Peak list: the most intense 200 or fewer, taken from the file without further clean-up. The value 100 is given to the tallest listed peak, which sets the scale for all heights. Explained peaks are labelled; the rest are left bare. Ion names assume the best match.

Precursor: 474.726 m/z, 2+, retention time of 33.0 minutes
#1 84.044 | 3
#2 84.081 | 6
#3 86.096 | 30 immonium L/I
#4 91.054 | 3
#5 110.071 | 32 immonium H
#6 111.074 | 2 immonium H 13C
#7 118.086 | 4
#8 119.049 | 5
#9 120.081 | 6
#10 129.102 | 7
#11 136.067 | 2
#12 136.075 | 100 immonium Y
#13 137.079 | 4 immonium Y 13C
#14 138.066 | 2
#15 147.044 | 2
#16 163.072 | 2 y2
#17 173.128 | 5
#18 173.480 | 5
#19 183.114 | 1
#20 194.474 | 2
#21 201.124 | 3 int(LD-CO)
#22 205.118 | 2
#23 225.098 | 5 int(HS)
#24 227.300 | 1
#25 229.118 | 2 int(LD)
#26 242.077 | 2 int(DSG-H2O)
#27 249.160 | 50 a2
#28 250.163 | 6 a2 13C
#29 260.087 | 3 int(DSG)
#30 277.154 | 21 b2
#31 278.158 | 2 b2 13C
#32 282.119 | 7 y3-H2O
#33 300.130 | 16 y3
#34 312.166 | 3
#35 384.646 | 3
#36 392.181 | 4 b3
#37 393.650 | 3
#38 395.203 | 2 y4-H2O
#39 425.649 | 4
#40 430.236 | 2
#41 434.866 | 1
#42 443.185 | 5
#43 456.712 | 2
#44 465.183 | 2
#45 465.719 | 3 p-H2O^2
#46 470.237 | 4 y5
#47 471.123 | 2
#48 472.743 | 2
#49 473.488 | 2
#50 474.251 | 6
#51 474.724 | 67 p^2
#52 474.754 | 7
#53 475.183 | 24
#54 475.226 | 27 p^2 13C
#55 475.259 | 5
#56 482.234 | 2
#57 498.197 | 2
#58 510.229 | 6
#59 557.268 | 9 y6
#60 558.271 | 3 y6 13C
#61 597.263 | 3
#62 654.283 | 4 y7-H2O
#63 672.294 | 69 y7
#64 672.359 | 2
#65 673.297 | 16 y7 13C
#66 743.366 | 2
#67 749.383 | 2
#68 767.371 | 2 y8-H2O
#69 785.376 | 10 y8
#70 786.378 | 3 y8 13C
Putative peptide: YLDSGIHSG (0.99)
Matched intensity: 78%; Bonds covered: 6 of 8; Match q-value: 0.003; Taxon: Homo sapiens; Neutral mass: 947.437 Da; Residues the ladder does not order: G5-I6, S8-G9

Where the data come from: The sample comes from Homo sapiens. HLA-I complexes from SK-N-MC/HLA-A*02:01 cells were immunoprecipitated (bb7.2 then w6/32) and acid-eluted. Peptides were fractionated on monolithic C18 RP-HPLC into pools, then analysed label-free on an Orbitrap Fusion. Experimental condition: run type: fraction series; strain: SK-N-MC expressing HLA-A*02:01; material: cells; health: Ewing sarcoma; treatment: interferon gamma; dose: 100 IU/mL; time: 24 h; extract: HLA class I peptides (bb7.2 immunoprecipitation); fraction: 1. The peptides went into the measurement without being digested by a protease. Instrument = Orbitrap Fusion; fragmentation = HCD.